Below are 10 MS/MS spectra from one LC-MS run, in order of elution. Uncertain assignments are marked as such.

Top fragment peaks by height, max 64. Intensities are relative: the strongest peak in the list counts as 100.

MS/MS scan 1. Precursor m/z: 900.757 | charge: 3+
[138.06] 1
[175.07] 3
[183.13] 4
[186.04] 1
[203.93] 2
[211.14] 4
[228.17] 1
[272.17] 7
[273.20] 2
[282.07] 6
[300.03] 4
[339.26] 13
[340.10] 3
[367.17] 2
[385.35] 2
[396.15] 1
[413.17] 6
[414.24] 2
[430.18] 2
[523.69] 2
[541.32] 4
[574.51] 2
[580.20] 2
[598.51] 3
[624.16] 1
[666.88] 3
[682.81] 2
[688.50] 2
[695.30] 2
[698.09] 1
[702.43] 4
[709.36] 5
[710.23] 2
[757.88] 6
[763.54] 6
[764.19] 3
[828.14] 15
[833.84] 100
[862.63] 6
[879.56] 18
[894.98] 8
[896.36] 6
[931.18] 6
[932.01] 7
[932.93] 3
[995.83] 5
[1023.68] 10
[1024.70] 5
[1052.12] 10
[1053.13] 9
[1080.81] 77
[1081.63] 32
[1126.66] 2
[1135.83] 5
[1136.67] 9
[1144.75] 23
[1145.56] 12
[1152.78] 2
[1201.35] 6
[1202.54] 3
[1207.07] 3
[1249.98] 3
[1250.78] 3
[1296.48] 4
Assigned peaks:
* 666.88 = y12++
* 702.43 = y13++ +A
* 931.18 = y17++
* 1023.68 = y19++ +GQ
* 682.81 = y19+++
* 1052.12 = y20++ +G
* 1080.81 = y21++ +G
* 1144.75 = y22++ +Q
* 763.54 = y22+++
* 1201.35 = y23++ +L
* 833.84 = y24+++ +P
* 862.63 = y25+++ +S
* 300.03 = b3 +DSP
* 413.17 = b4 +L
* 541.32 = b5 +Q
* 282.07 = b3-H2O
* 894.98 = parent-H2O+++
* 414.24 = b4 isotope
Hits:
1) DSPLQGGGQQNSQAGQRN[+0.9840]STSSIEPR (70%)
2) DSPLQGGGQQNSQAGQ[+0.9840]RNSTSSIEPR (20%)
The site of the modification is ambiguous.

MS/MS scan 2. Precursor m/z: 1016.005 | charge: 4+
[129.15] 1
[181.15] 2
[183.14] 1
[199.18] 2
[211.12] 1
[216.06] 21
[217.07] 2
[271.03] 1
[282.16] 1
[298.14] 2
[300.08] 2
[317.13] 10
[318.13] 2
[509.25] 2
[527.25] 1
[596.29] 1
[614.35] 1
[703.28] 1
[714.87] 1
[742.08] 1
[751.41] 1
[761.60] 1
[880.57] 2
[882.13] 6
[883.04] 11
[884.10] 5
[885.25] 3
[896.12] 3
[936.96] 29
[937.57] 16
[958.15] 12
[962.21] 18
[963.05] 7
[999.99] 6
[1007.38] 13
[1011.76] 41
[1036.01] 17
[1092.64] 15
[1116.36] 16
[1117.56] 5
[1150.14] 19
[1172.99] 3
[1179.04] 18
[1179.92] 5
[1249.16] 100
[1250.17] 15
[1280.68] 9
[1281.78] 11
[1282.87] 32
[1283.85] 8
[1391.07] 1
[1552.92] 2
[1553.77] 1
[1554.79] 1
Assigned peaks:
* 1092.64 = y32+++
* 1116.36 = y33+++ +A
* 1179.04 = y35+++ +ST
* 216.06 = b2 +SQ
* 317.13 = b3 +T
* 527.25 = b5 +PL
* 614.35 = b6 +S
* 300.08 = b3-NH3
Hits:
1) SQTPLSTAAVSSQDTASHGAPLDRNKGAEPSQQALGPEQK selected as M+1 (90%)
Monoisotopic mass: 4058.9893 Da
Share of listed intensity explained: 16%
Backbone bonds with an ion: 6 of 39
Organism: Mus musculus
Order not shown by the fragments: S1-Q2, P4-L5, A9-K40

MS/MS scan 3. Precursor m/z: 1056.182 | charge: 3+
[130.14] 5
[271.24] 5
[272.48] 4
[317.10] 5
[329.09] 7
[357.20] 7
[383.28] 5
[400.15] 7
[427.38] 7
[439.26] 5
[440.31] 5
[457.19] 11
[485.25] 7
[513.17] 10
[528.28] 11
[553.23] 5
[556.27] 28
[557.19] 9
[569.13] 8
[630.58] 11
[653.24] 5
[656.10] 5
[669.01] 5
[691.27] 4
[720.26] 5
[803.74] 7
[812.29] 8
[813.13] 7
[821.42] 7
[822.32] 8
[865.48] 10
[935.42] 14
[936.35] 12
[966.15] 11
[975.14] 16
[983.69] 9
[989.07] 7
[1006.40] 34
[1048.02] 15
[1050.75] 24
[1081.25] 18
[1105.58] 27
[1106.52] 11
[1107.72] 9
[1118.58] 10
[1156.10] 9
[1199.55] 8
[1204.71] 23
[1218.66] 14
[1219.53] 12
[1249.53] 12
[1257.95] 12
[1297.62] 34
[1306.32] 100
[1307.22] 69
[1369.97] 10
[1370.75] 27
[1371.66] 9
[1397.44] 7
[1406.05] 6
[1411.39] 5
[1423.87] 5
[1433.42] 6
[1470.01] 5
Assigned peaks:
* 720.26 = y7
* 821.42 = y8 +T
* 935.42 = y9 +N
* 1006.40 = y10 +A
* 1105.58 = y11 +V
* 553.23 = y11++
* 1218.66 = y12 +L
* 1257.95 = y24++
* 1306.32 = y25++ +P
* 1369.97 = y27++ +GA
* 357.20 = b4
* 485.25 = b6 +AG
* 556.27 = b7 +A
* 653.24 = b8 +P
* 975.14 = b20++
* 1081.25 = b22++ +LV
* 130.14 = y1-NH3
* 966.15 = b20-H2O++
* 457.19 = a6
* 528.28 = a7
* 1297.62 = y25-H2O++ or y25-NH3++
* 557.19 = b7 isotope
* 1106.52 = y11 isotope
* 1219.53 = y12 isotope
Hits:
1) AGVEAGAPPGRAPDQEETNTLVANTSNSN[+0.9840]GLK (80%)
2) AGVEAGAPPGRAPDQEETNTLVANTSN[+0.9840]SNGLK (10%)
The site of the modification is ambiguous.
Organism: Mus musculus

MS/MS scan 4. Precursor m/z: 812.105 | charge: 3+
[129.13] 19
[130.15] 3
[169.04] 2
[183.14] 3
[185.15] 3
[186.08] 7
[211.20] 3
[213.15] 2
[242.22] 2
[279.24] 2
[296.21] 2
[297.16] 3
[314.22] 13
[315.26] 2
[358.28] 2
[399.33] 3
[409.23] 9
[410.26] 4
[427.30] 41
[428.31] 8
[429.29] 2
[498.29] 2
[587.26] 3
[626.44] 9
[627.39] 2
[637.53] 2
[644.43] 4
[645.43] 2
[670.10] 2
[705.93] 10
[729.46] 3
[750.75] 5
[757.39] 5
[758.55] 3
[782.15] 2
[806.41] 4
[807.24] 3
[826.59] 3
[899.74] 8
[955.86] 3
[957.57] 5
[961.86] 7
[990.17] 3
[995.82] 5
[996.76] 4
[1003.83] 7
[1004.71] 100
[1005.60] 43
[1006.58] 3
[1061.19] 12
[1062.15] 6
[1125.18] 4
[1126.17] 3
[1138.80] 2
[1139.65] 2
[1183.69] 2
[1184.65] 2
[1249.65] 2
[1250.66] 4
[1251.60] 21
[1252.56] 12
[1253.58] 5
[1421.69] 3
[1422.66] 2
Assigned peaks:
* 1251.60 = y11
* 626.44 = y11++
* 1421.69 = y13 +GL
* 899.74 = y17++
* 1004.71 = y19++ +PI
* 1061.19 = y20++ +I
* 1125.18 = y21++ +K
* 186.08 = b2 +GQ
* 314.22 = b3 +K
* 427.30 = b4 +I
* 1183.69 = b12
* 169.04 = b2-NH3
* 297.16 = b3-NH3
* 409.23 = b4-H2O
* 428.31 = b4 isotope
* 1252.56 = y11 isotope
* 1422.66 = y13 isotope
Hits:
1) GQKIPIFSAAGLPHNEIAAQICR (90%)
Monoisotopic mass: 2433.2951 Da
Share of listed intensity explained: 55%
Backbone bonds with an ion: 6 of 22
Order not shown by the fragments: G1-Q2, P5-I6, F7-A10, G11-L12, P13-R23

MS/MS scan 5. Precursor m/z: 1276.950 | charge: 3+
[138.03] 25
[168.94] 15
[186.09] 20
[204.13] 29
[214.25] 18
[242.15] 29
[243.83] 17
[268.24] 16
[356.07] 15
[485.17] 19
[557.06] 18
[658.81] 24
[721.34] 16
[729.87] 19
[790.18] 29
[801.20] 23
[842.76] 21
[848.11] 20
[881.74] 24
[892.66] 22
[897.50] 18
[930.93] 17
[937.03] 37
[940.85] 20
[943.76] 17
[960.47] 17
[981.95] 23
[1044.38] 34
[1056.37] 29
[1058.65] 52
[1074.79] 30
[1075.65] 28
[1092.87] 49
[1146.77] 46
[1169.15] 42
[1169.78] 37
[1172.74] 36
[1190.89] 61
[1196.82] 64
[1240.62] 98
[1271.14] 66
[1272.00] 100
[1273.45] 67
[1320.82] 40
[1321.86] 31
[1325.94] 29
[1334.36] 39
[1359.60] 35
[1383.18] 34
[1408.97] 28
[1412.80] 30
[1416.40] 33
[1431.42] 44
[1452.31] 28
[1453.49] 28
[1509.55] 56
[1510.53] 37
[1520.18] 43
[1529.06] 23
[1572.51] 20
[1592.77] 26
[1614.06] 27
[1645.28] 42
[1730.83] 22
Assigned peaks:
* 1058.65 = y10
* 1074.79 = y21++
* 1359.60 = y28++
* 1416.40 = y29++ +N
* 1452.31 = y30++ +A
* 1509.55 = y31++ +D
* 1196.82 = y37+++
* 242.15 = b3 +GAL
* 485.17 = b5 +QD
* 1320.82 = b29++
* 1529.06 = b33++
* 1592.77 = b18-NH3
* 214.25 = a3
* 1271.14 = parent-H2O+++
Hits:
1) GALQDGPTADANGLASVAASSAERSPGTSMN[+0.9840]GLEEPSIAK (30%)
2) none of these (70%)

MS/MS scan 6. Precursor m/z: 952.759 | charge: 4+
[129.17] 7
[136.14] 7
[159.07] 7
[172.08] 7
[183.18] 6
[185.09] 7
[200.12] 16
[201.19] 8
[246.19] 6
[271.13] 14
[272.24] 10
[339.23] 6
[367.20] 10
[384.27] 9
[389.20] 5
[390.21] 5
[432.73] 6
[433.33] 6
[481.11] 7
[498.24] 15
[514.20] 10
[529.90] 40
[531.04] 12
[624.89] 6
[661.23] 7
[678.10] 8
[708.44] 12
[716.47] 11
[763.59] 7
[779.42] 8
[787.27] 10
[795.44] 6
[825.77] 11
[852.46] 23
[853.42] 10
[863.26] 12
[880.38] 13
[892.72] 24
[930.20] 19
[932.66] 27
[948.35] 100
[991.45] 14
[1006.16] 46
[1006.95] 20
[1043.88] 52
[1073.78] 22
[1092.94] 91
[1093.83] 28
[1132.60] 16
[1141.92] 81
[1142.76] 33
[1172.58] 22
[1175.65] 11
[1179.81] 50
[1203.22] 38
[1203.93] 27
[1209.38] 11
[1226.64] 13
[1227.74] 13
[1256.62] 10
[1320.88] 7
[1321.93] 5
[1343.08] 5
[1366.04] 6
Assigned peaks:
* 246.19 = y2 +AR
* 432.73 = y8++
* 481.11 = y9++ +P
* 529.90 = y10++ +P
* 1073.78 = y22++
* 716.47 = y22+++
* 787.27 = y24+++ +GR
* 825.77 = y25+++ +D
* 863.26 = y26+++ +L
* 930.20 = y28+++ +IS
* 1006.16 = y30+++ +NN
* 1043.88 = y31+++ +L
* 1092.94 = y32+++ +F
* 1141.92 = y33+++ +F
* 1203.22 = y35+++ +AL
* 200.12 = b2 +QA
* 271.13 = b3 +A
* 136.14 = b3++
* 384.27 = b4 +L
* 1132.60 = b10
* 183.18 = b2-NH3
* 367.20 = b4-NH3
* 514.20 = b5-NH3
* 661.23 = b6-NH3
* 172.08 = a2
* 991.45 = a9
* 1226.64 = y12 or b24++
Hits:
1) QAALFFLNNISLDGRPPSLGPGGEKPAPPPPPPTEAR selected as M+2 (98%)
Monoisotopic mass: 3804.9951 Da
Share of listed intensity explained: 50%
Backbone bonds with an ion: 16 of 36
Organism: Mus musculus
Order not shown by the fragments: Q1-A2, G14-R15, P16-A27, P30-E35, A36-R37

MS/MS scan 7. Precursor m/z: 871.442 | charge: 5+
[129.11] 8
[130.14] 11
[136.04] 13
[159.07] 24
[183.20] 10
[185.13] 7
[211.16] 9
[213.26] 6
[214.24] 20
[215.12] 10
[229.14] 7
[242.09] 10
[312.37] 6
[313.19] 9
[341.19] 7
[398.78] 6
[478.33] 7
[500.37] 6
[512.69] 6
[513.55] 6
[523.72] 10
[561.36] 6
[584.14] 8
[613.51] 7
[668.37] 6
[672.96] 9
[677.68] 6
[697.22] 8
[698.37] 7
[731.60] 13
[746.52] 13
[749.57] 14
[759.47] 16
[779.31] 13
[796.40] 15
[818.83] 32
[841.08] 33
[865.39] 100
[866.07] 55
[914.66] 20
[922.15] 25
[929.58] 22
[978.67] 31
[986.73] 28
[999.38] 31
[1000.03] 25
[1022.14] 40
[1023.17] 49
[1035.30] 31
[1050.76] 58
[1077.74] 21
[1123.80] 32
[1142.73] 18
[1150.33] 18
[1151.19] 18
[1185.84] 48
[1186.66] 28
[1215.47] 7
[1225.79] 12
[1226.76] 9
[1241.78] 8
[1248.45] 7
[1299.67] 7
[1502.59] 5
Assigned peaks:
* 746.52 = y6
* 1299.67 = y11
* 922.15 = y16++
* 986.73 = y17++ +E
* 1022.14 = y18++ +A
* 1142.73 = y20++ +LQ
* 1248.45 = y22++ +VL
* 136.04 = b2++ +RL
* 341.19 = b3 +A
* 697.22 = b6 +QDL
* 796.40 = b7 +V
* 398.78 = b7++
* 512.69 = b9++ +VE
* 978.67 = b19++
* 1035.30 = b20++ +L
* 130.14 = y1-NH3
* 1077.74 = b10-H2O
* 242.09 = a2
* 313.19 = a3
* 779.31 = y13++ or b7-NH3
Hits:
1) RLAQDLVVEAADSKGTSDVLLQAETLAEEHSELSQQVDEK selected as M+1 (90%)
Monoisotopic mass: 4351.1667 Da
Share of listed intensity explained: 28%
Backbone bonds with an ion: 13 of 39
Organism: Mus musculus
Order not shown by the fragments: R1-L2, Q4-L6, V8-E9, A10-D18, L21-Q22, T25-E29, H30-S34, Q35-K40

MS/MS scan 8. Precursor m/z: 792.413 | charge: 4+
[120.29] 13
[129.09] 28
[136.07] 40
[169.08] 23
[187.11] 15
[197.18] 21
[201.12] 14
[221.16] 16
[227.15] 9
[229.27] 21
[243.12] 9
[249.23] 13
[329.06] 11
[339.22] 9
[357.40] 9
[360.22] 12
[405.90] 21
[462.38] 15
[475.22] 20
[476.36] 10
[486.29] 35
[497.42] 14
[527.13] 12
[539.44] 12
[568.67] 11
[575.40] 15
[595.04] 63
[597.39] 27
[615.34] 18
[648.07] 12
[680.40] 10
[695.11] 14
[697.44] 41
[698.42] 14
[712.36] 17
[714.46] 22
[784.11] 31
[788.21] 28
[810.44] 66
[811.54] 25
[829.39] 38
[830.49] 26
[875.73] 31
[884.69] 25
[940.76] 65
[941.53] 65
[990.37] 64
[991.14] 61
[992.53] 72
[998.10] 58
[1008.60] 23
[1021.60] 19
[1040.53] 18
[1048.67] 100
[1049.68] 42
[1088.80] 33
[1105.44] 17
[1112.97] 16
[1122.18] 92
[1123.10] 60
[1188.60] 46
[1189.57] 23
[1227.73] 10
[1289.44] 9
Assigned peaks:
* 197.18 = y3++ +FAR
* 597.39 = y5 +FG
* 712.36 = y6 +D
* 648.07 = y11++
* 875.73 = y15++
* 940.76 = y16++ +E
* 1048.67 = y18++ +TD
* 229.27 = b2 +DL
* 357.40 = b3 +K
* 697.44 = b6 +PEN
* 810.44 = b7 +L
* 405.90 = b7++
* 462.38 = b8++ +L
* 1227.73 = b21++
* 339.22 = b3-H2O
* 680.40 = b6-NH3
* 201.12 = a2
* 527.13 = y9++ or b9-H2O++
* 998.10 = y17++ or b26+++
* 120.29 = imm(F)
* 698.42 = b6 isotope
* 811.54 = b7 isotope
Hits:
1) DLKPENLLFTDENDNLEIKVIDFGFAR selected as M+1 (98%)
Monoisotopic mass: 3164.6030 Da
Share of listed intensity explained: 33%
Backbone bonds with an ion: 12 of 26
Organism: Mus musculus
Order not shown by the fragments: D1-L2, P4-N6, T10-D11, N13-L16, E17-I21, F23-G24, F25-R27

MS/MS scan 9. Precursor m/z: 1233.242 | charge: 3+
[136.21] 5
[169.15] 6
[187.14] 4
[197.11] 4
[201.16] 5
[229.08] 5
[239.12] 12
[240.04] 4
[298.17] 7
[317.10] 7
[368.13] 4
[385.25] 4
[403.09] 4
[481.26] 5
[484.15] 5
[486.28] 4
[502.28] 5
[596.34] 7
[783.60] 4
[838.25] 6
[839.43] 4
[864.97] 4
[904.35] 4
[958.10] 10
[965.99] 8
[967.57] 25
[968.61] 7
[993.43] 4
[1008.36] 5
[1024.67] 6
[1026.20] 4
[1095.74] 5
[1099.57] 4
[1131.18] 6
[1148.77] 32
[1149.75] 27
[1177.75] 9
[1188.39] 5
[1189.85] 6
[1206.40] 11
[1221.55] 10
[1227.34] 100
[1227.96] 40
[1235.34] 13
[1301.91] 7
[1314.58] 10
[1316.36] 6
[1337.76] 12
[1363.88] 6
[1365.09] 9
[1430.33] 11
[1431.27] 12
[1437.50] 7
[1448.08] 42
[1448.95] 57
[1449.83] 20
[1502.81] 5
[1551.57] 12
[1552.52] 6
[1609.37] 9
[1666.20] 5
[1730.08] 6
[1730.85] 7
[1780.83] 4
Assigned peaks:
* 1448.08 = y11
* 967.57 = y16++
* 1131.18 = y19++ +VLD
* 1301.91 = y22++ +ILD
* 1430.33 = y24++ +WA
* 1551.57 = y26++ +NQ
* 1730.08 = y29++ +EID
* 239.12 = b2 +HT
* 368.13 = b3 +E
* 481.26 = b4 +I
* 596.34 = b5 +D
* 838.25 = b7 +NQ
* 1024.67 = b8 +W
* 1227.34 = parent-H2O+++
* 136.21 = imm(Y)
* 839.43 = b7 isotope
Hits:
1) HTEIDNQWAILDVLDTAGQEEFSAMREQYMR selected as M+1 (80%)
2) none of these (20%)

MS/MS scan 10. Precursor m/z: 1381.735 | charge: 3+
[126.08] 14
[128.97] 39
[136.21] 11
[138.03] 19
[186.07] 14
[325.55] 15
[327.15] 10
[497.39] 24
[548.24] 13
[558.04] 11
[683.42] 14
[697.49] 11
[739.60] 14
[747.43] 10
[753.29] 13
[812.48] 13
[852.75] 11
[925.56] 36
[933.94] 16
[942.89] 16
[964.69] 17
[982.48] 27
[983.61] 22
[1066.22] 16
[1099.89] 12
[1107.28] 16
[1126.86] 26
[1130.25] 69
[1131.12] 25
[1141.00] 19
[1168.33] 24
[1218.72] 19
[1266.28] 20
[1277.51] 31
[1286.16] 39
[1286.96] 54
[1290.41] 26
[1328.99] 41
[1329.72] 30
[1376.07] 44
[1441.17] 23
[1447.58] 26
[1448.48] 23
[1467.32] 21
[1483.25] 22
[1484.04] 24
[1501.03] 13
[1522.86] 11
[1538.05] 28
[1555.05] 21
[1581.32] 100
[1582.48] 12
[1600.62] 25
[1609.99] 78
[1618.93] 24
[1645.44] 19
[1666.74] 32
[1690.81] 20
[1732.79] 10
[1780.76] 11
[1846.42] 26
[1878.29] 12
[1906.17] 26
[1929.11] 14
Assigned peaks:
* 548.24 = y4
* 1130.25 = y20++
* 1447.58 = y26++
* 1581.32 = y29++ +PGI
* 1609.99 = y30++ +G
* 1666.74 = y31++ +L
* 1780.76 = y33++ +VE
* 1929.11 = y36++ +PLS
* 1328.99 = y37+++ +K
* 497.39 = b5
* 683.42 = b7 +SV
* 812.48 = b8 +E
* 925.56 = b9 +L
* 982.48 = b10 +G
* 942.89 = b19++
* 1218.72 = b24++
* 1690.81 = y15-NH3
* 964.69 = b10-H2O
* 1266.28 = b25-H2O++
* 1467.32 = b29-H2O++
* 136.21 = imm(Y)
* 983.61 = b10 isotope
Hits:
1) TGKPLSVELGPGIMGAIFDGIQ[+0.9840]RPLSDISSQTQSIYIPR (25%)
2) TGKPLSVELGPGIMGAIFDGIQRPLSDISSQTQ[+0.9840]SIYIPR (20%)
3) TGKPLSVELGPGIMGAIFDGIQRPLSDISSQ[+0.9840]TQSIYIPR (20%)
4) none of these (35%)
The site of the modification is ambiguous.

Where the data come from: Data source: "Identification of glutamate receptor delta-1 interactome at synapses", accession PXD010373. Taxonomy: Mus musculus. Recorded for this sample: strain: Swiss; material: brain synaptic membrane fraction; time: postnatal day 15; extract: immunoprecipitation, on-bead tryptic digest. The protein sample was treated with trypsin for digestion. The instrument in this experiment was Orbitrap Fusion Lumos; ions were fragmented by HCD. Fragment m/z values are accurate only to about 0.5.